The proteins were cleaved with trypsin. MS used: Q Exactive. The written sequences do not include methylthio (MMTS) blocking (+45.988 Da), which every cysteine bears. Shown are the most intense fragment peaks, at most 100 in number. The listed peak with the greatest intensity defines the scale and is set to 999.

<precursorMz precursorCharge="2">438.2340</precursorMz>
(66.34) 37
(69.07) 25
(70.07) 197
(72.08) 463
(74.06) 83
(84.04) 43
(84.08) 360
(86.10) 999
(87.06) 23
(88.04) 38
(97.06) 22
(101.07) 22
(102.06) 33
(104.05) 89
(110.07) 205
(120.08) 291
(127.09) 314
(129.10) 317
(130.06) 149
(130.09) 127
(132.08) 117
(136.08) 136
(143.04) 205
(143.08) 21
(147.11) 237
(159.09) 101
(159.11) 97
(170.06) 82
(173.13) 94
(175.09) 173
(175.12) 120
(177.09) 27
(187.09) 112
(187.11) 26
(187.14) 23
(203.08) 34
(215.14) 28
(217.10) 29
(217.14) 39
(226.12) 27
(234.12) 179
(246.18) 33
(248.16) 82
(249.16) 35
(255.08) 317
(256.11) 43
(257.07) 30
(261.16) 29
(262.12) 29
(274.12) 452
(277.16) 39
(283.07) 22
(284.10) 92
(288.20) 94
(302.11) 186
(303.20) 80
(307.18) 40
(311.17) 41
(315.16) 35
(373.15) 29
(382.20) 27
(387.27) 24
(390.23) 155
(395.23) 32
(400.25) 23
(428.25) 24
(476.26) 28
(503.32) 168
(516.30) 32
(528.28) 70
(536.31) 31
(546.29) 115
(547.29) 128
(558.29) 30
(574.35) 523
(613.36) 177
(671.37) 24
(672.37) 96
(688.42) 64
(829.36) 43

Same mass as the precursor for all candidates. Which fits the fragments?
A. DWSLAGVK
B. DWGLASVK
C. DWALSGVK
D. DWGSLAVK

Option C: DWALSGVK. A count of matched b and y ions gives 5 for A, 4 for B, 8 for C and 4 for D.

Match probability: 0.98
Ions assigned: 72.08 is imm. V, 84.08 is imm. K-NH3, 86.10 is imm. L/I, 88.04 is a1, 129.10 is y1-H2O, 130.09 is y1-NH3, 147.11 is y1, 159.09 is imm. W, 187.11 is y4-NH3++, 246.18 is y2, 274.12 is a2, 284.10 is b2-H2O, 302.11 is b2, 303.20 is y3, 373.15 is b3, 390.23 is y4, 503.32 is y5, 574.35 is y6